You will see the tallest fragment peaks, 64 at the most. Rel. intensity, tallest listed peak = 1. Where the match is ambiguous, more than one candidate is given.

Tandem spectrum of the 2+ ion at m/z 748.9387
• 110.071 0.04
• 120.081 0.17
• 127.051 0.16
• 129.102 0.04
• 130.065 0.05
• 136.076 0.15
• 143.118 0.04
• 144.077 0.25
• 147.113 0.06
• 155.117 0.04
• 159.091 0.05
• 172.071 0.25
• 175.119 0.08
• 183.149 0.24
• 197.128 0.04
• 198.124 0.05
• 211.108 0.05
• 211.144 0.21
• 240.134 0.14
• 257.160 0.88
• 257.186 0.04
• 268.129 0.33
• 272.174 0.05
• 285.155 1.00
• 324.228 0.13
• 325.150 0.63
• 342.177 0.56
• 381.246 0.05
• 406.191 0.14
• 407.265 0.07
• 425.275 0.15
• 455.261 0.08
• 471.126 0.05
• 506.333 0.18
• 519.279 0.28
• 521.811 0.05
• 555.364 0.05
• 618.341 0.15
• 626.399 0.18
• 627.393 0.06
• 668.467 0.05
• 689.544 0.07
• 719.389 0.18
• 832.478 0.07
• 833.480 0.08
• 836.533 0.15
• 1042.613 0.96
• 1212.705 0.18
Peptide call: [Carbamidomethyl]-NLGIPIITVLGDSK
ID confidence: leaning
Other contenders: none
Ion assignments:
- 129.102: y1-H2O
- 144.077: a1
- 147.113: y1
- 172.071: b1
- 183.149: int. IP-CO
- 211.144: int. IP
- 257.160: a2
- 268.129: b2-NH3
- 285.155: b2
- 324.228: int. IPI
- 325.150: b3-NH3
- 342.177: b3
- 381.246: int. LGIP
- 406.191: y4
- 425.275: int. PIIT
- 455.261: b4
- 519.279: y5
- 521.811: y10^2+
- 618.341: y6
- 719.389: y7
- 832.478: y8
- 1042.613: y10

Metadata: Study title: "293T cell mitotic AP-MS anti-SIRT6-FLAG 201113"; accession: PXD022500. Sample: Homo sapiens. The sample: strain: HEK293T; material: cells; treatment: paclitaxel (mitotic arrest); time: mitosis; medium: DMEM with 10% fetal bovine serum; extract: anti-FLAG immunoprecipitation, in-gel digest. The proteins were cleaved with trypsin. Acquired on Q Exactive HF with HCD.